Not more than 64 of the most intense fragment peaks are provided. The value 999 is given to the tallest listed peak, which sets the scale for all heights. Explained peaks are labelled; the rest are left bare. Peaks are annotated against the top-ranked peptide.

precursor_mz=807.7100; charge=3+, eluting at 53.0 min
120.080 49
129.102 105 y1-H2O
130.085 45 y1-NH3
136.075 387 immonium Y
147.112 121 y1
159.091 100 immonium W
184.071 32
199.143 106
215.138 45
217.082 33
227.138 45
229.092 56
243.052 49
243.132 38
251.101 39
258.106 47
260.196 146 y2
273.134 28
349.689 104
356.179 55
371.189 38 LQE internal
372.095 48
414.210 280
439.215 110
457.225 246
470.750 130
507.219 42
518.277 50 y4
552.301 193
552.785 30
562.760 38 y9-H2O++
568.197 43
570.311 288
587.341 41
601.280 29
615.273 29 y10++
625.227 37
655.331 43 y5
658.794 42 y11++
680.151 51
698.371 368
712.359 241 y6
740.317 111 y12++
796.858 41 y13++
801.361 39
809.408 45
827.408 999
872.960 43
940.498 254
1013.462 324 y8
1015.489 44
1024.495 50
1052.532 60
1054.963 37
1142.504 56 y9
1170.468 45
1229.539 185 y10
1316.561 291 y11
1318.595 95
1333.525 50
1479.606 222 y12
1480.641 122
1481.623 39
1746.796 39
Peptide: [Acetyl]-VSETLQEIYSSEWDGHEELK, 99%
Molecular formula: C106H157N25O40
Calculated monoisotopic mass: 2420.1020 Da
Precursor error: +2.6 ppm
Explained intensity: 36%
Backbone bonds with an ion: 11 of 19
Protein's organism: Homo sapiens
Observed mass: 2420.108 Da
Order taken from the database: V1-E7, W13-D14

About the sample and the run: Taxonomy: Homo sapiens. Digested with trypsin. Fragmentation | HCD.